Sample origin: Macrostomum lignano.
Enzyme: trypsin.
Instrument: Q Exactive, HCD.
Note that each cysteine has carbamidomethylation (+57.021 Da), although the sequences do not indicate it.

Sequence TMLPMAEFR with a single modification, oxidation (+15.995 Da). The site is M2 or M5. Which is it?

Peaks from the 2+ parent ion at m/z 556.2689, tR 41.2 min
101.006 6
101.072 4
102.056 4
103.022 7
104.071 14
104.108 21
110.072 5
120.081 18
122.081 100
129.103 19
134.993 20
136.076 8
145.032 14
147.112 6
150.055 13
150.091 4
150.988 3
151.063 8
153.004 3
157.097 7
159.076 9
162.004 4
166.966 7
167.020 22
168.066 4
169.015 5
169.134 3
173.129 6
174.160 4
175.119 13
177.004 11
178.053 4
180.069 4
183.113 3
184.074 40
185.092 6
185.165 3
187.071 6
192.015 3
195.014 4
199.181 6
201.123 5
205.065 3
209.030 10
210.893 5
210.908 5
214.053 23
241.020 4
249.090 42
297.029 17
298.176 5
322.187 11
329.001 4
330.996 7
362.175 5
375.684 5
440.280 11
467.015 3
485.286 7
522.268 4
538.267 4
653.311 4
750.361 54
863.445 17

Site: M2. Peptide: TM(ox)LPMAEFR. ion(s): b2+ at 249.090, y6+ at 750.361 and y7+ at 863.445 | fits: M2 | does not fit: M5.

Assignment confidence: confident
Peak assignments:
- 175.119: y1+
- 322.187: y2+
- 522.268: y4+
- 653.311: y5+
- 750.361: y6+
- 375.684: y6++
- 863.445: y7+
- 249.090: b2+
- 362.175: b3+
- 185.092: b2-CH4SO+
- 298.176: b3-CH4SO+
- 102.056: immonium E
- 120.081: immonium F